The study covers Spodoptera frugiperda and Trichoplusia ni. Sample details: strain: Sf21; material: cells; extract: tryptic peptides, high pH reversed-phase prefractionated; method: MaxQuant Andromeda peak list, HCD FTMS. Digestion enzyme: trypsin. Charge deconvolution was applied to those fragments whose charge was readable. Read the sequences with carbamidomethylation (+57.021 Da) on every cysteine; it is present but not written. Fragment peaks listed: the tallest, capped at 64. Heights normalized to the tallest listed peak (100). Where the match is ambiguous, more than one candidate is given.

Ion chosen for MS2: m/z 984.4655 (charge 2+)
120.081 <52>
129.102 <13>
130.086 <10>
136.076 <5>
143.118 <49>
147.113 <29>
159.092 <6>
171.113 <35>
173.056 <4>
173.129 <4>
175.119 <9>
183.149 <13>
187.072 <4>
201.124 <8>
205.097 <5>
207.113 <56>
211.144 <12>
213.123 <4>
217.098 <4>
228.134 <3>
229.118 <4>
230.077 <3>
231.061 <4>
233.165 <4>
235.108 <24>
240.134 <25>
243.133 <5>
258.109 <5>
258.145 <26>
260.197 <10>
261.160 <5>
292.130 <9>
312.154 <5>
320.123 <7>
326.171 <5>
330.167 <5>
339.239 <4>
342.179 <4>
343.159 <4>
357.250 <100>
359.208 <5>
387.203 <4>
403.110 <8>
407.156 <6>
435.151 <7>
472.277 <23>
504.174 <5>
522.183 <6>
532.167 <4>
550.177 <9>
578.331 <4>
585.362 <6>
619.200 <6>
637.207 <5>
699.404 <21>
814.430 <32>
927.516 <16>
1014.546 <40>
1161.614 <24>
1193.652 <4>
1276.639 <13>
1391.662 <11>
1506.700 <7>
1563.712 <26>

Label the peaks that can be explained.
120.08 [F immonium], 129.10 [y1-H2O], 130.09 [y1-NH3], 143.12 [a2], 147.11 [y1], 171.11 [b2], 173.06 [int. GN(+0.98)], 173.13 [int. IS-CO], 183.15 [int. PL-CO], 201.12 [int. IS], 205.10 [int. FG], 207.11 [int. SF-CO], 211.14 [int. PL], 217.10 [int. SF-H2O], 228.13 [int. NL], 229.12 [int. ID], 230.08 [int. DN], 231.06 [int. N(+0.98)D], 235.11 [int. SF], 240.13 [b3-H2O], 258.15 [b3], 260.20 [y2], 292.13 [int. SFG], 320.12 [int. FGN(+0.98)], 326.17 [int. LDP], 339.24 [y3-H2O], 343.16 [int. IDN], 357.25 [y3], 387.20 [b4-H2O], 403.11 [int. GN(+0.98)DD], 407.16 [int. SFGN(+0.98)], 435.15 [int. FGN(+0.98)D], 472.28 [y4], 585.36 [y5], 699.40 [y6], 814.43 [y7], 927.52 [y8], 1014.55 [y9], 1161.61 [y10], 1276.64 [y11], 1391.66 [y12], 1506.70 [y13], 1563.71 [y14]

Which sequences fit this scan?
1. GISFGN(+0.98)DDFSIDNLDPLK (prob. 0.99)

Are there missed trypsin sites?
Missed cleavages: none.